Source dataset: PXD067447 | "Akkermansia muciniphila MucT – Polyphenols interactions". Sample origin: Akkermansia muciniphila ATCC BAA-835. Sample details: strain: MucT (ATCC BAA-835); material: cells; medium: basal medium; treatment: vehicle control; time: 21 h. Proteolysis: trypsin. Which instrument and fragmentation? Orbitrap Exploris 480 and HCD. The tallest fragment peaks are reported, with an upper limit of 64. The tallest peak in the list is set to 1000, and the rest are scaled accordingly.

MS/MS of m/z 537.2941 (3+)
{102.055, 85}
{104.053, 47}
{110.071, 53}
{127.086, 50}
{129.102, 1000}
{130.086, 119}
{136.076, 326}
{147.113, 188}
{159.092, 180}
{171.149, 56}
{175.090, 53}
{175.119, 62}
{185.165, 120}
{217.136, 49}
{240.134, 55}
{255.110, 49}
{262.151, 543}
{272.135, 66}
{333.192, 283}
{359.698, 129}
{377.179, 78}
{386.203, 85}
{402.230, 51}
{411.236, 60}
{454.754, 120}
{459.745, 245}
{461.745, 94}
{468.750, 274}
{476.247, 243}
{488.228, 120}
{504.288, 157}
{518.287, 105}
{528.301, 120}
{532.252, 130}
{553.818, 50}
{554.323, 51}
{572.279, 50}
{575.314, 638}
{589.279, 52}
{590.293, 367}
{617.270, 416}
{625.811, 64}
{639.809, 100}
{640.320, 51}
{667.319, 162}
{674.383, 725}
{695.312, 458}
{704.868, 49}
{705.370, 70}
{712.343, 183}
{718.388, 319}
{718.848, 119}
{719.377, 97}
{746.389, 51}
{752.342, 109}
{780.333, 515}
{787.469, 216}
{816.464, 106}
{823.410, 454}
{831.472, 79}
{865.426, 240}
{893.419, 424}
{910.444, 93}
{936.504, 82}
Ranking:
1. DRPYYKIVVVDSR	very high, 99%
Monoisotopic mass: 1608.8624 Da
Backbone bonds with an ion: 10 of 12
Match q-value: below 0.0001
Taxon: Akkermansia muciniphila
Order taken from the database: D1-R2, P3-Y4
Peak identities:
136.076	Y immonium
175.119	y1
255.110	b2-NH3
262.151	y2
272.135	b2
377.179	y3
459.745	b7-H2O²⁺
468.750	b7²⁺
476.247	y4
518.287	b8²⁺
532.252	b4
575.314	y5
667.319	a5
674.383	y6
695.312	b5
718.388	b12²⁺
787.469	y7
823.410	b6
936.504	b7
Apparently also in the isolation window: RAMEEYIKGAEWK (3+), giving y1 147.113, y2 333.192, b4 488.228, y5 590.293, b5 617.270, b6 780.333, y7 831.472, b7 893.419